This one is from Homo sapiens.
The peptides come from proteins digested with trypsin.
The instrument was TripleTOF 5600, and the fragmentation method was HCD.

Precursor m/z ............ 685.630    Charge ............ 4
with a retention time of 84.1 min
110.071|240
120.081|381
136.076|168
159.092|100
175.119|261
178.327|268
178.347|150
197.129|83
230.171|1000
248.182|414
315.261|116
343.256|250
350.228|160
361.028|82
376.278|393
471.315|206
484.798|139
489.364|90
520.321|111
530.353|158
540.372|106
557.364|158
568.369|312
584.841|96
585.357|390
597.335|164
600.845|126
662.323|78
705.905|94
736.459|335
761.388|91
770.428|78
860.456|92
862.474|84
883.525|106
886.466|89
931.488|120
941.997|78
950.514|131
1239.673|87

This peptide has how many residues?
It contains 21 residues.

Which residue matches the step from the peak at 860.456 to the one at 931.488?
The gap is 71.032, which matches alanine (A), residue mass 71.037.

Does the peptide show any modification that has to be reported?
Yes. Modification(s): a TMT 6/10/11-plex tag on the N-terminus.

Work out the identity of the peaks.
175.119 (y_1 +R); 662.323 (y_5); 761.388 (y_6 +V); 860.456 (y_7 +V); 931.488 (y_8 +A); 600.845 (y_10^2+ +LR); 886.466 (y_15^2+); 950.514 (y_16^2+ +Q); 484.798 (b_6^2+); 520.321 (b_7^2+ +A); 584.841 (b_8^2+ +E); 705.905 (b_10^2+ +LE); 770.428 (b_11^2+ +E); 941.997 (y_16-17^2+); 597.335 (b_3-17); 230.171 (whole tag)

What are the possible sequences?
[TMT6plex]-RNNLLQAELEELRAVVEQTER
ID confidence: 0.99
Alternative assignments: nothing close

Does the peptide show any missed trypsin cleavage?
No cut occurred after R1 and R13, so the count is 2.

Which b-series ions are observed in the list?
b6, b7, b8, b10 and b11.